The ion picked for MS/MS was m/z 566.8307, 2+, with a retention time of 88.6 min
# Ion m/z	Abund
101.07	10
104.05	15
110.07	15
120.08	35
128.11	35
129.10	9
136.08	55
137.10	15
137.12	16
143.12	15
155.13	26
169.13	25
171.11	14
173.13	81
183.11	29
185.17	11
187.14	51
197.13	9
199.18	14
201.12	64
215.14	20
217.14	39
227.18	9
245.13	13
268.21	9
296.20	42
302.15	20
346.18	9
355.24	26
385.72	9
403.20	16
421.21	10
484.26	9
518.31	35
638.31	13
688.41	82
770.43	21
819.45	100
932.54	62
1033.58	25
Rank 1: VTIMGIYSIK[+8.0142]
Probability correct: 99%
Lower-ranked matches: n/a
Calculated mass: 1131.6453 Da; Mass error: +1.4 ppm; Share of listed intensity explained: 78%; Cleavages seen: 8 of 9; Protein match: DNA replication licensing factor MCM5 (MCM5, P33992); Protein positions: 263-272; Taxon: Homo sapiens
Explained peaks: 155.13 -> y1, 268.21 -> y2, 355.24 -> y3, 518.31 -> y4, 688.41 -> y6, 819.45 -> y7, 932.54 -> y8, 1033.58 -> y9, 201.12 -> b2, 137.12 -> y1-H2O, 183.11 -> b2-H2O, 296.20 -> b3-H2O, 484.26 -> b5-H2O, 173.13 -> a2, 143.12 -> internal-GI-CO, 171.11 -> internal-GI, 187.14 -> internal-TI-CO, 197.13 -> internal-TI-H2O, 215.14 -> internal-TI, 217.14 -> internal-IM-CO, 245.13 -> internal-IM, 302.15 -> internal-IMG, 421.21 -> internal-GIYS, 104.05 -> imm M, 136.08 -> imm Y

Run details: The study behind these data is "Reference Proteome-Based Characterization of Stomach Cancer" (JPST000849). The sample derives from Homo sapiens. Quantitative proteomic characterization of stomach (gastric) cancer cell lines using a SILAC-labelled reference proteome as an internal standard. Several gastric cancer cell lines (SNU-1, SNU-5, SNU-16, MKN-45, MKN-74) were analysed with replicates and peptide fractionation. Sample details: strain: SNU-1; material: cells; health: stomach cancer; fraction: fraction 7. Digested with trypsin. MS2 spectra: HCD, acquired on Q Exactive.